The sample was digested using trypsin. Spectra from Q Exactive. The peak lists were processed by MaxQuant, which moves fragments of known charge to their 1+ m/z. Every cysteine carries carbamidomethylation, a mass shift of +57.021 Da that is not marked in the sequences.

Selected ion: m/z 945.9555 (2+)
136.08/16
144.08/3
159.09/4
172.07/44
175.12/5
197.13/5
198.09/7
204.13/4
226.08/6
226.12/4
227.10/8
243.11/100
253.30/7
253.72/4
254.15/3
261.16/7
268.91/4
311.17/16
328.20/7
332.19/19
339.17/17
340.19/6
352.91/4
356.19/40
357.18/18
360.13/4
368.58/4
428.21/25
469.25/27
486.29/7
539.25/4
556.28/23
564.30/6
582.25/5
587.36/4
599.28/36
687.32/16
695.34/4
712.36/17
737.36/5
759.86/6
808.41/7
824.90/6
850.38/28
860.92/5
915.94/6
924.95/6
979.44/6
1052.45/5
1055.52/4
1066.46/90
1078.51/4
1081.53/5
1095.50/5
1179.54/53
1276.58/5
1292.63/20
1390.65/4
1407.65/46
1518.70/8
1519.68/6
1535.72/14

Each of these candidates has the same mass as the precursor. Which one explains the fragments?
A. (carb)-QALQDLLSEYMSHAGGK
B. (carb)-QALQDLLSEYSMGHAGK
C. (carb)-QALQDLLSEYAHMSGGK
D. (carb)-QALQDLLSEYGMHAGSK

(carb)-QALQDLLSEYMSHAGGK, candidate A.

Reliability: 90%
Matched peaks: imm. Y (136.08); a1+ (144.08); b1+ (172.07); y2+ (204.13); b2-NH3+ (226.08); b2+ (243.11); y3+ (261.16); a3+ (328.20); y4+ (332.19); b3-NH3+ (339.17); b3+ (356.19); internal LQD (357.18); internal ALQD (428.21); y5+ (469.25); y6+ (556.28); b5-NH3+ (582.25); b5+ (599.28); y7+ (687.32); b6-NH3+ (695.34); b6+ (712.36); y15++ (824.90); y8+ (850.38); y9+ (979.44); y10+ (1066.46); y11+ (1179.54); y12+ (1292.63); y13+ (1407.65); y14-NH3+ (1518.70); y14+ (1535.72)